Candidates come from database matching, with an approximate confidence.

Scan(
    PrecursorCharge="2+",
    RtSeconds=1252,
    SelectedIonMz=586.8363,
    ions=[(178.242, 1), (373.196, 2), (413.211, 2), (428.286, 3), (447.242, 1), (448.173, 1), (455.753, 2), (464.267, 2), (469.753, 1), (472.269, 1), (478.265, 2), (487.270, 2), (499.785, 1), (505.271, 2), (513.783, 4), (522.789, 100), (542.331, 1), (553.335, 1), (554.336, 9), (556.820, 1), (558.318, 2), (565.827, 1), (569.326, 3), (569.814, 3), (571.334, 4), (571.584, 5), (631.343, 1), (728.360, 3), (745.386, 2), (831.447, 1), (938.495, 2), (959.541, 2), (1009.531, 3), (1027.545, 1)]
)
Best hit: GRNFRNPLAK (confidence 0.99)
Modified residues: none
Precursor mass error: +0.5 ppm
Explained intensity: 18%
Backbone bonds with an ion: 5 of 9
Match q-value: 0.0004
Protein: Alpha-enolase (ENO1, P06733)
Protein positions: 425-434
Protein's organism: Homo sapiens
Order taken from the database: G1-R2, N3-R5, P7-L8
Annotation:
- b6(2+), 373.20
- b7-NH3(2+), 413.21
- y4, 428.29
- b8-NH3(2+), 469.75
- b8(2+), 478.27
- b9-NH3(2+), 505.27
- b9(2+), 513.78
- y5, 542.33
- b5, 631.34
- b6-NH3, 728.36
- b6, 745.39
- b8-NH3, 938.50
- y8, 959.54
- b9-NH3, 1009.53

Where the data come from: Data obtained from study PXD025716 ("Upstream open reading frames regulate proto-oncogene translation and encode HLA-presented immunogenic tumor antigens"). Species of origin: Homo sapiens. Digestion enzyme: none used. Peptides were fragmented with CID.